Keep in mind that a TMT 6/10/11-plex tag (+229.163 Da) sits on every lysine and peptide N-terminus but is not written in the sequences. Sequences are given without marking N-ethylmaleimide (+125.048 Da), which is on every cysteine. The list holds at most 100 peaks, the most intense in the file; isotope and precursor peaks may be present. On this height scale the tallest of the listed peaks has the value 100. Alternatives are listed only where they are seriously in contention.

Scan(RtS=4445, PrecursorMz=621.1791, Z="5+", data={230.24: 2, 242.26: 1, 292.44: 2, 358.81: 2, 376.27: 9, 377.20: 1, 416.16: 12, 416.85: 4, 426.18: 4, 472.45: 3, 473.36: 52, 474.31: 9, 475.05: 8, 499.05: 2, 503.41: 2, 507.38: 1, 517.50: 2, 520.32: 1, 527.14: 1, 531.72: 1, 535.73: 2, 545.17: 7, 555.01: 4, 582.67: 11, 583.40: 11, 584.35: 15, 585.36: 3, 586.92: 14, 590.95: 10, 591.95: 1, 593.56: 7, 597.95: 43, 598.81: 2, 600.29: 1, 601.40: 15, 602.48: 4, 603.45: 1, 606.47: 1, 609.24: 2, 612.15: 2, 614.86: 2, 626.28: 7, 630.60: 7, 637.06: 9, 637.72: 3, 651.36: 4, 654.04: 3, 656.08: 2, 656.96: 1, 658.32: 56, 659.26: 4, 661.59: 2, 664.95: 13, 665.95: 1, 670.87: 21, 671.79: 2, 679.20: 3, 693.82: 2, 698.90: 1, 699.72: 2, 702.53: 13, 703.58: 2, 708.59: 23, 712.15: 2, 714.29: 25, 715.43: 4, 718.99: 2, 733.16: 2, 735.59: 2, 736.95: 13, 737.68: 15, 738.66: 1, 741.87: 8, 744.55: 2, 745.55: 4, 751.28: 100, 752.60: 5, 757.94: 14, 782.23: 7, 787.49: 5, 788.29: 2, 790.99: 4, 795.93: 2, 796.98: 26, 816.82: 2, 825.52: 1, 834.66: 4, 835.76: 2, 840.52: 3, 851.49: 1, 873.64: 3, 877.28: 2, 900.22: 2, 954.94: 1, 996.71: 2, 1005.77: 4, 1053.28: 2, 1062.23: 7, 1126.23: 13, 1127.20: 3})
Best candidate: KEDFSKPIIYTLQHIQPK (99%)
Molecular formula: C134[13C]16H241N29[15N]4O36; Theoretical neutral mass: 3100.8460 Da; Organism: Mus musculus
Fragment ions: 376.27 is y1; 377.20 is y1 isotope; 416.16 is b3^2; 473.36 is y2; 474.31 is y2 isotope; 583.40 is y3-18; 584.35 is y3-17; 585.36 is y3-17 isotope; 601.40 is y3; 602.48 is y3 isotope; 637.06 is b10^3; 708.59 is b12^3; 714.29 is y4; 715.43 is y4 isotope; 751.28 is b13^3; 757.94 is y15^3; 796.98 is b14^3; 840.52 is y12^2; 873.64 is b9^2; 1005.77 is b11^2; 1062.23 is b12^2; 1126.23 is b13^2

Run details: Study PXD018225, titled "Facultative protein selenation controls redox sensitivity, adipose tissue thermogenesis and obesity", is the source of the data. Species: Mus musculus. The proteins had been digested by trypsin. Recorded with CID fragmentation (instrument: LTQ Orbitrap Velos). Fragments were measured at unit resolution, so match them within 0.5 m/z.